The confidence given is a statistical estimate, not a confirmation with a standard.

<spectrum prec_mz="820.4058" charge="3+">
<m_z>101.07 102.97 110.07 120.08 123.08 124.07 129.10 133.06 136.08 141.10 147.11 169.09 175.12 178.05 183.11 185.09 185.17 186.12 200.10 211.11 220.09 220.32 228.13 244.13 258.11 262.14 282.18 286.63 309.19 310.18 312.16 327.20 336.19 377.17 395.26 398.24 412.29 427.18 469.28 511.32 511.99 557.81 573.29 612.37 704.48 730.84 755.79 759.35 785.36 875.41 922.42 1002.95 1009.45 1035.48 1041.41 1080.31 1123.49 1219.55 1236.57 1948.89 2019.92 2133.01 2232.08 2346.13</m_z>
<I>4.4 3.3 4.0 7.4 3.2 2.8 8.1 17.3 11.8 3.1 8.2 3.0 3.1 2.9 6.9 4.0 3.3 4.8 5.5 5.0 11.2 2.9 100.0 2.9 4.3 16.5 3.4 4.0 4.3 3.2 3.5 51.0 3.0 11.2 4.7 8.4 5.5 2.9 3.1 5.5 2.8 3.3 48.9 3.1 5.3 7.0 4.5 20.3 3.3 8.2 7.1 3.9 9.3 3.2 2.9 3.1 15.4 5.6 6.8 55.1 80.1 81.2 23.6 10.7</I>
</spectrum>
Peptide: no confident match
Neutral mass: 2458.196 Da

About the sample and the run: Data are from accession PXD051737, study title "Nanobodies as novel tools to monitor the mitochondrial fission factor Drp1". The sample analysed here came from Homo sapiens. The sample: strain: HEK293; material: cell lysate pull-down (bound fraction); extract: nanotrap immunoprecipitation. The protease here was trypsin. MS instrument: Q Exactive HF. Multiply charged fragments may be listed at their singly charged m/z, since the data were charge-deconvoluted.